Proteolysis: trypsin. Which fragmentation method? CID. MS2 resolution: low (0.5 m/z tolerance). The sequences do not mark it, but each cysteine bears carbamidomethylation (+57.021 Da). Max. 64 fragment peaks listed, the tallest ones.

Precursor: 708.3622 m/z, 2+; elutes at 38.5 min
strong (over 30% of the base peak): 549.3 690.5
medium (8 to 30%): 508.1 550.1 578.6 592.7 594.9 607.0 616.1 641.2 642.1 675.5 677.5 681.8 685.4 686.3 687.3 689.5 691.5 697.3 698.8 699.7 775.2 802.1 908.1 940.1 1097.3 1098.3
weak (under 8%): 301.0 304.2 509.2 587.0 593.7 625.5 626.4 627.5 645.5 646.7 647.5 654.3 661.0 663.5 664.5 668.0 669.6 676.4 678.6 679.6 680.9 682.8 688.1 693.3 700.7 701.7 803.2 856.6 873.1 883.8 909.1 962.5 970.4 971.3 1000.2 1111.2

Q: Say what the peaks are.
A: y4 508.1; y5 +V 607.0; y7 +PA 775.2; y10 +PPQ 1097.3; y10^2 549.3; y11^2 +S 592.7; y13^2 +SS 679.6; b7 641.2; b10 +PAV 908.1; b4-18 301.0; y4+i 509.2; b10+i 909.1; y10+i 1098.3

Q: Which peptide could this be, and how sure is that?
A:
#1 GSSSPPQPAVFVDK: almost certain

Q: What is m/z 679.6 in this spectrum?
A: That peak, m/z 679.6, is y13^2: the last 13 residues (SSSPPQPAVFVDK), charge 2+.

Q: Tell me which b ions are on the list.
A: b7 and b10.